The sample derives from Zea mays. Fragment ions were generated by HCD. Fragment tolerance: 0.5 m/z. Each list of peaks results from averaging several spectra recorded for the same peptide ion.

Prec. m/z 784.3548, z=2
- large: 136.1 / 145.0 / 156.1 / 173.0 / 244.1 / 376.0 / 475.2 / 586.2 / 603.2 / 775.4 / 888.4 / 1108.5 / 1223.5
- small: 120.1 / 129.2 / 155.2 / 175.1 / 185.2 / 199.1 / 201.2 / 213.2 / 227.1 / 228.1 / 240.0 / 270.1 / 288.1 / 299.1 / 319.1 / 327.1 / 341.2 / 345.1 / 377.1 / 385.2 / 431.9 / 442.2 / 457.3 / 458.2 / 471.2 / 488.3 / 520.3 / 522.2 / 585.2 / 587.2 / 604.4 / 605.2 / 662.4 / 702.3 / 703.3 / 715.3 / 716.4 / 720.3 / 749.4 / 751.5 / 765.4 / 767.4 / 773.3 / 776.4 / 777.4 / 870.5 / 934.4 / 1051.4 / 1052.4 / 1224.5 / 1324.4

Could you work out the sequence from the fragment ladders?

The neutral mass calculated from the precursor m/z 784.3548 and charge 2+ is 1566.695 Da.

y ladder, starting at 19.018 for water plus a proton, read from the C-terminus:
y1 156.1: +137.1 = H
y2 319.1: +163.0 = Y
y3 376.0: +56.9 = G
y4 475.2: +99.2 = V
y5 603.2: +128.0 = K/Q
y6 702.3: +99.1 = V
y7 773.3: +71.0 = A
y8 888.4: +115.1 = D
y9 1051.4: +163.0 = Y
y10 1108.5: +57.1 = G
y11 1223.5: +115.0 = D
y12 1324.4: +100.9 = T
Last y ion to MH+: 243.3 = a gap (could be D + K/Q, or E + N, or G + W, or R + S, in either order)

b series | from N-terminus | start H+ (1.007):
b2 173.0: +172.0 = a gap (could be A + T, or D + G, in either order)
b3 244.1: +71.1 = A
b4 345.1: +101.0 = T

From these steps alone: {172.0}ATDGYDAV(K/Q)VGYH.

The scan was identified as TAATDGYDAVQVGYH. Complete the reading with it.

Gap 172.0 -> TA (172.085)
Whole peptide: calculated 1566.695 Da, measured 1566.695.

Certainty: near certain, 99%
Fragment assignments: b2 173.0, a2 145.0, y3 376.0, b3 244.1, y1 156.1, y5-17 586.2, y8 888.4, y5 603.2, y4 475.2, imm. Y 136.1, prec-18^2+ 775.4, y10 1108.5, y11 1223.5, b4 345.1, y6 702.3, y7 773.3, y5-18 585.2, b4-18 327.1, y9 1051.4, y12 1324.4, y5-17 isotope 587.2, b5-18 442.2, y11 isotope 1224.5, y9 isotope 1052.4, y2 319.1, y5 isotope 604.4, y3 isotope 377.1